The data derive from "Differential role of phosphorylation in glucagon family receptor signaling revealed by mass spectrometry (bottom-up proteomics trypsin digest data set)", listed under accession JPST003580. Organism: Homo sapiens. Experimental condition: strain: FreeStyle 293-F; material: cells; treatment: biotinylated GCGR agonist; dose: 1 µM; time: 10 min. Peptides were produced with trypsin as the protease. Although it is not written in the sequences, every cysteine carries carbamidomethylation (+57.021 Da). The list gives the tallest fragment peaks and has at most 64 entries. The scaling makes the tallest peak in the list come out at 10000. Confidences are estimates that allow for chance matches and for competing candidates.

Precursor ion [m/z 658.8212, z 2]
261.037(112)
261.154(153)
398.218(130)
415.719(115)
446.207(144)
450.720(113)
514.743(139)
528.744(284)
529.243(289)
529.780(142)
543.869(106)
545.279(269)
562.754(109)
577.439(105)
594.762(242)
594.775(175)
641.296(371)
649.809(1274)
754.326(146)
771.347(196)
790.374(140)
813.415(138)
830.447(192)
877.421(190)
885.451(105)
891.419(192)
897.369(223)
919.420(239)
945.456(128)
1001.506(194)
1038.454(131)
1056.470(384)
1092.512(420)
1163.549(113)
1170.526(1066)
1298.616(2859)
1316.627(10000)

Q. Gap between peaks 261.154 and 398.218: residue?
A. Observed 137.064, residue mass 137.059, matched to histidine (H).

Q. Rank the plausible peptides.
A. EEIDREFHNK (confident, 99%)

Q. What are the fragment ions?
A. 261.154 y2, 398.218 y3, 415.719 y6++, 528.744 b8++, 529.243 b8++ 13C, 529.780 y8++, 545.279 y4, 649.809 p-H2O++, 754.326 b6-H2O, 813.415 y6-NH3, 891.419 a7, 919.420 b7, 945.456 y7, 1038.454 b8-H2O, 1056.470 b8, 1170.526 b9, 1316.627 p